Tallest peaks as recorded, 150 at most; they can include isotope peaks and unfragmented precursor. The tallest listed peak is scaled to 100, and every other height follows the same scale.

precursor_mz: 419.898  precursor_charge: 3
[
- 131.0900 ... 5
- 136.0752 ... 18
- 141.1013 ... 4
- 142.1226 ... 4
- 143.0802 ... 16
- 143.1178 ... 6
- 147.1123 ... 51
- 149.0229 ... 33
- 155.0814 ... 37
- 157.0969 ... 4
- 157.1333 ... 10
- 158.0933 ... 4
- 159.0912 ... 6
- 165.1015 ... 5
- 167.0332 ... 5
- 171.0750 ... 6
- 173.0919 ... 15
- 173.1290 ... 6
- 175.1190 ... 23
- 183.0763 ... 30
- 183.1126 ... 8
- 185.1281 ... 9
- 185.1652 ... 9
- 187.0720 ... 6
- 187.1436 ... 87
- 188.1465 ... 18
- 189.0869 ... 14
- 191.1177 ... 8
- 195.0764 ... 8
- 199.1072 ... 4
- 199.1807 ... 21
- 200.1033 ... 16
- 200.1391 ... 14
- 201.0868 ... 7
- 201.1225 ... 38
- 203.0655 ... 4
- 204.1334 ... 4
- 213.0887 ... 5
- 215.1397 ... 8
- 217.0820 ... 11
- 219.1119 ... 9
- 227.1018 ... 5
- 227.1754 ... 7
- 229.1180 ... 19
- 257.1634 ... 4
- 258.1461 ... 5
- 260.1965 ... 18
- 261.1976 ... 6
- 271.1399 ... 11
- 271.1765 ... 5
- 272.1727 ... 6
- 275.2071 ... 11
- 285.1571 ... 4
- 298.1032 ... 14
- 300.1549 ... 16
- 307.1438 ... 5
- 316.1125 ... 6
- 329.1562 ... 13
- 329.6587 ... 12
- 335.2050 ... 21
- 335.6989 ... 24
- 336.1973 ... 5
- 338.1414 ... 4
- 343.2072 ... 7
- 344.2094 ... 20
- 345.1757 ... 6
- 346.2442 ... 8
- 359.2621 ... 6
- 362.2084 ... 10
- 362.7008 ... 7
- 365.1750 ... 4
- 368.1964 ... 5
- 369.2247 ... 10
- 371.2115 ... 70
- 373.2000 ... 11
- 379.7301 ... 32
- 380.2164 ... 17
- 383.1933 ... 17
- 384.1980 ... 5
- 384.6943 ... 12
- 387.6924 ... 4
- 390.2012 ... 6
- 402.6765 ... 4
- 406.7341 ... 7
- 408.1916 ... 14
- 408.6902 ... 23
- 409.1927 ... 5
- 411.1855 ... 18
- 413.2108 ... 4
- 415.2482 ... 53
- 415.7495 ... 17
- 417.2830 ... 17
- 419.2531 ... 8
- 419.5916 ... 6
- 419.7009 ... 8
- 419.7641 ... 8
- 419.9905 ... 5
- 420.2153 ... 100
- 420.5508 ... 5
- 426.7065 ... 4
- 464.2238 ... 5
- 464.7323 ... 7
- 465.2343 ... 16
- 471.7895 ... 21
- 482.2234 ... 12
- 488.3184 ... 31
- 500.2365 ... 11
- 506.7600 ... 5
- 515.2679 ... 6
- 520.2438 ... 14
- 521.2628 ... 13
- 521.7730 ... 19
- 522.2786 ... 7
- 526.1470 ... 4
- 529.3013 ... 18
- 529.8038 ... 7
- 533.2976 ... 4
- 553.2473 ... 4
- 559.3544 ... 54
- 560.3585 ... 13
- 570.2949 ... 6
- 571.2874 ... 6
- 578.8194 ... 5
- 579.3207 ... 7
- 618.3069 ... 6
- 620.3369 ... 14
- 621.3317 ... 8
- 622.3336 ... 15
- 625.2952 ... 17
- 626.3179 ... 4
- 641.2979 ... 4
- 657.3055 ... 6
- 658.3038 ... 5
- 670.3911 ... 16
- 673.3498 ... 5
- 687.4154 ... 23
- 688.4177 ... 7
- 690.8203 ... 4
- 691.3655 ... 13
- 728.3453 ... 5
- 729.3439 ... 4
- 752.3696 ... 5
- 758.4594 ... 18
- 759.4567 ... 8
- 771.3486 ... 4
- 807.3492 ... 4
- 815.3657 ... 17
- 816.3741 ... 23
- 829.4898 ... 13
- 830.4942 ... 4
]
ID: EADLAAQAAAAKK
Confidence: 99%
Formula: C53H92N16O19 | Monoisotopic mass: 1256.6725 Da | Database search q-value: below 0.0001 | Protein's organism: Cricetulus griseus | Observed mass: 1256.672 Da | Order not shown by the fragments: E1-A2
Annotated peaks:
y1	147.1123
a2	173.0919
b2-H2O	183.0763
b2	201.0868
internal AAQ	271.1399
internal AAK	271.1765
y2	275.2071
internal AAAA	285.1571
b3-H2O	298.1032
internal ADL	300.1549
b3	316.1125
y7-NH3(2+)	335.6989
y7-NH3(2+) iso1	336.1973
y7(2+)	344.2094
y3	346.2442
y8-NH3(2+)	371.2115
y8(2+)	379.7301
y9-NH3(2+)	406.7341
b4-H2O	411.1855
y9(2+)	415.2482
y9(2+) iso1	415.7495
y4	417.2830
y10(2+)	471.7895
b5-H2O	482.2234
y5	488.3184
b5	500.2365
y11(2+)	529.3013
y11(2+) iso1	529.8038
y6	559.3544
y6 iso1	560.3585
y7-NH3	670.3911
y7	687.4154
y7 iso1	688.4177
y8	758.4594
y8 iso1	759.4567
y9	829.4898
y9 iso1	830.4942

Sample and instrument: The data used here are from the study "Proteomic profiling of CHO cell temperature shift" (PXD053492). The material is from Cricetulus griseus. Sample details: strain: CHO-K1 (monoclonal antibody producing); material: cells; medium: SFM-II; treatment: 37 °C (no shift). Proteins were cut into peptides with trypsin. How were the spectra acquired? On Orbitrap Eclipse, using HCD.